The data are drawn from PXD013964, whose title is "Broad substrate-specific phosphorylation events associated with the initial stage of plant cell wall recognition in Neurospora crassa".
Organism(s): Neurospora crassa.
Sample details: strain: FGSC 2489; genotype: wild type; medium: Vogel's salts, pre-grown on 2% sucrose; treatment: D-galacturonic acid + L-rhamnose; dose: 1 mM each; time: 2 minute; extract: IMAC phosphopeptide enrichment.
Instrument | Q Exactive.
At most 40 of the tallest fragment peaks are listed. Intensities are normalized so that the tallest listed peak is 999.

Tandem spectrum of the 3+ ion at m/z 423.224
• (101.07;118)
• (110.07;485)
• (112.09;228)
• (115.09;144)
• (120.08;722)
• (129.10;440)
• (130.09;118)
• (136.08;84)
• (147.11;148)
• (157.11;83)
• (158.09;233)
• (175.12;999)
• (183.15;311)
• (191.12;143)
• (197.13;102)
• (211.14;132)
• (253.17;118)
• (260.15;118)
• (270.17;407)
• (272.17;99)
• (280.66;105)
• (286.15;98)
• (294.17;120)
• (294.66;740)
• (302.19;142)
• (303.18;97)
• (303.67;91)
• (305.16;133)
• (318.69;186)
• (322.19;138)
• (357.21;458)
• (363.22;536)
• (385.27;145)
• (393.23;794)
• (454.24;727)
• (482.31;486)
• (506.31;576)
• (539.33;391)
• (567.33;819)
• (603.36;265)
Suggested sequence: LRDS(ph)LPLAFR (prob. 99%)
Formula: C54H91N16O17P
Theoretical neutral mass: 1266.6486 Da
Bond coverage: 5 of 9
Neutral mass: 1266.650 Da
Order taken from the database: L1-L5
Fragment annotation: 112.09 immonium R-NH3, 120.08 immonium F, 157.11 y1-H2O, 158.09 y1-NH3, 175.12 y1, 183.15 LP-CO internal, 211.14 LP internal, 253.17 b2-NH3, 302.19 y5++, 305.16 y2-NH3, 322.19 y2, 393.23 y3, 454.24 b4-H3PO4, 506.31 y4, 567.33 b5-H3PO4, 603.36 y5